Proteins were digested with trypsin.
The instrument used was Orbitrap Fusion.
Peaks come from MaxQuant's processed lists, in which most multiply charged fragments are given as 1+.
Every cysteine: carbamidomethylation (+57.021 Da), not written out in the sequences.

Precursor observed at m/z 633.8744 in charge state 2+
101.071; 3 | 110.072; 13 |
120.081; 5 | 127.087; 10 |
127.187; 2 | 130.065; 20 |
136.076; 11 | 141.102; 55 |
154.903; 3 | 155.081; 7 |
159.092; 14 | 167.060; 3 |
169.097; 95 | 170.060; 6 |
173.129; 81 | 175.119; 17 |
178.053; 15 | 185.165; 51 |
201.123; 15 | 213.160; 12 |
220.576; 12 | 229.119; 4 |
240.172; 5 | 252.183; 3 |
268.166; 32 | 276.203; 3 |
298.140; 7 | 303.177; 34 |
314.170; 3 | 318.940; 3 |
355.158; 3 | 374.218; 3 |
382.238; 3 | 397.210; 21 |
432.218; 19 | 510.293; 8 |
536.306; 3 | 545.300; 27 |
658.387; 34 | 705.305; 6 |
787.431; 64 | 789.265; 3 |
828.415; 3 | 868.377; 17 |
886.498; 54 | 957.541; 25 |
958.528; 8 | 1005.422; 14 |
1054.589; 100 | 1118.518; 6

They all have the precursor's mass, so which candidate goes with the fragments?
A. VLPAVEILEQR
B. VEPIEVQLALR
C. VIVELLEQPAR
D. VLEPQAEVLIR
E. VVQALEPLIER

Select A (VLPAVEILEQR).

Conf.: 99%
Peak assignments: immonium Q 101.071 | internal-PA-CO 141.102 | internal-PA 169.097 | y1 175.119 | a2 185.165 | internal-VE-CO 201.123 | b2 213.160 | internal-VE 229.119 | internal-PAV 268.166 | y2 303.177 | internal-PAVE 397.210 | y3 432.218 | internal-PAVEI 510.293 | y4 545.300 | y5 658.387 | y6 787.431 | y7 886.498 | y8 957.541 | y9 1054.589